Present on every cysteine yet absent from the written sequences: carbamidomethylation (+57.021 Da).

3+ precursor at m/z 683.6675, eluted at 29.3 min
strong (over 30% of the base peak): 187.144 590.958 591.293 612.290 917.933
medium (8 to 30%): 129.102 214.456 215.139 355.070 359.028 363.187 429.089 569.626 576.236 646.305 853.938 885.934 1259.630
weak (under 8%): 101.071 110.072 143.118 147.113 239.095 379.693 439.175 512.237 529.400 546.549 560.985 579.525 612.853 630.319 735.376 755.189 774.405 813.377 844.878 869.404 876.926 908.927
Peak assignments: 101.071 imm Q; 110.072 imm H; 129.102 y1-H2O; 147.113 y1; 187.144 a2; 215.139 b2; 363.187 y3; 439.175 PGM(ox)H internal; 576.236 PGM(ox)HH internal; 612.290 y16+++; 630.319 y11++; 646.305 y6; 774.405 y7; 869.404 y15++; 885.934 y16-CH4SO++; 908.927 y16-H2O++; 917.933 y16++; 1259.630 y11
Assignment: TLPGM(ox)HHPIQM(ox)KPADSEK
Confidence: fairly high
Also possible: none in contention
Elemental formula: C87H141N25O28S2; Monoisotopic mass: 2047.9819 Da; Precursor mass error: -0.6 ppm; Share of listed intensity explained: 61%; Bonds covered: 7 of 17; Source protein: CUGBP Elav-like family member 2 (Celf2, Q9Z0H4); Residues: 108-125

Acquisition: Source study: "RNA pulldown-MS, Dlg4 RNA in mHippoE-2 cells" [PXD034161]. organism=Mus musculus. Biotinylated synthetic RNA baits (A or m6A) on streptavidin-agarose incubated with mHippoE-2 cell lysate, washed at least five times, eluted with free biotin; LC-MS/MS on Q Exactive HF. Sample details: strain: mHippoE-2; material: hippocampal cell line lysate; extract: RNA pulldown, streptavidin-agarose, biotin elution. The protease here was trypsin. For these measurements the instrument was Q Exactive HF.